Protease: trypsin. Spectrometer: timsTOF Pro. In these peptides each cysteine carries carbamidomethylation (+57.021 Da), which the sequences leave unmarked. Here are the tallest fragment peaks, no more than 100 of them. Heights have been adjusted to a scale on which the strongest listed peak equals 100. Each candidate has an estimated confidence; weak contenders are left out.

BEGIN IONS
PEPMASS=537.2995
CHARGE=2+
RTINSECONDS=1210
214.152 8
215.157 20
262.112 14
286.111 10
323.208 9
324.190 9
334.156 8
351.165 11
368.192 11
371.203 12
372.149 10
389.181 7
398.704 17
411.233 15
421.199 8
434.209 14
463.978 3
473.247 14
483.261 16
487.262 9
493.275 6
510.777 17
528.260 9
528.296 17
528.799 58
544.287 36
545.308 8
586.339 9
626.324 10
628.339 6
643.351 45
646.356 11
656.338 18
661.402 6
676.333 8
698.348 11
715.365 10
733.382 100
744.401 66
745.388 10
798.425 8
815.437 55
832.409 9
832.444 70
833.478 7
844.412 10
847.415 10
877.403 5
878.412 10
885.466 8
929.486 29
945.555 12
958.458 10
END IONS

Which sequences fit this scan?
QIVSTNNGLK
Confidence: almost certain

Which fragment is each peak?
y7: 733.382
y8: 832.444
prec-NH3^2+: 528.799
y8-NH3: 815.437
b6: 643.351
prec-H2O^2+: 528.296
b4-NH3: 411.233
y9: 945.555
y6: 646.356
b6-NH3: 626.324
y7-H2O: 715.365
b3-H2O: 323.208
b3-NH3: 324.190
a2: 214.152
y5: 545.308
y6-H2O: 628.339

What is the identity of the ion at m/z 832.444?
The peak at m/z 832.444 is assigned to y8, which represents the last 8 residues (VSTNNGLK), charge 1+.